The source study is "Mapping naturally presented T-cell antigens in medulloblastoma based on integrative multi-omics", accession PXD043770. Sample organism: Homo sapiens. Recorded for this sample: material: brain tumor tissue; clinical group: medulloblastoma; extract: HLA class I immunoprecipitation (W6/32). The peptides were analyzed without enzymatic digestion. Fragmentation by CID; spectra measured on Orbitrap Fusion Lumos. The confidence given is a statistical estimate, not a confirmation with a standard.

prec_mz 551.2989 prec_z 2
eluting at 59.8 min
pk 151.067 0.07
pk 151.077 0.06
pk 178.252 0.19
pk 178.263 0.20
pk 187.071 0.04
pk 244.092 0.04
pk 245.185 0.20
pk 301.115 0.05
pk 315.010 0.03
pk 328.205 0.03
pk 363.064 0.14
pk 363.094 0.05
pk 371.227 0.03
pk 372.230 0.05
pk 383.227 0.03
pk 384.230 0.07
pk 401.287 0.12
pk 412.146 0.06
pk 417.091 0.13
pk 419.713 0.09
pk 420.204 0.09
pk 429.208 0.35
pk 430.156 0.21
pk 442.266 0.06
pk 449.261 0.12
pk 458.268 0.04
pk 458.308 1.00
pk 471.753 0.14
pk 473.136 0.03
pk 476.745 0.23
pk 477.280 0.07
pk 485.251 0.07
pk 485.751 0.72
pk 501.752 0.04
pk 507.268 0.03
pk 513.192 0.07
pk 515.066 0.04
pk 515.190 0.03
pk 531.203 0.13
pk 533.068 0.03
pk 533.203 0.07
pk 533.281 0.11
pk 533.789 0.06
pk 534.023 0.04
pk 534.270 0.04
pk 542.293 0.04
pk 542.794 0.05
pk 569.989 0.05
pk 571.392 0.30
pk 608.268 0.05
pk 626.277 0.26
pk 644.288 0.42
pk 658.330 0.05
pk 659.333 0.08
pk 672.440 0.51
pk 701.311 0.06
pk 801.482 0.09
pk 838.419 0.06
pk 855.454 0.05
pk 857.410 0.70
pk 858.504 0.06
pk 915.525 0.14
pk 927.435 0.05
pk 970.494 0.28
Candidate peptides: {"DAGGETLGRLL": "near certain"}
Elemental formula: C46H80N14O17; Calculated monoisotopic mass: 1100.5826 Da; Precursor mass error: +0.6 ppm; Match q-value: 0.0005; Observed mass: 1100.583 Da
Assignments: b2 187.071, b3 244.092, y2 245.185, b4 301.115, y3 401.287, b5-H2O 412.146, b9-H2O 2+ 420.204, b9 2+ 429.208, b5 430.156, y9-H2O 2+ 449.261, y9 2+ 458.268, y4 458.308, b10-H2O 2+ 476.745, b10 2+ 485.751, b6-H2O 513.192, b6 531.203, precursor-H2O 2+ 542.293, precursor-H2O 2+ 13C 542.794, y5 571.392, b7-H2O 626.277, b7 644.288, y6 672.440, b8 701.311, y7 801.482, b9 857.410, y8 858.504, y9 915.525, b10 970.494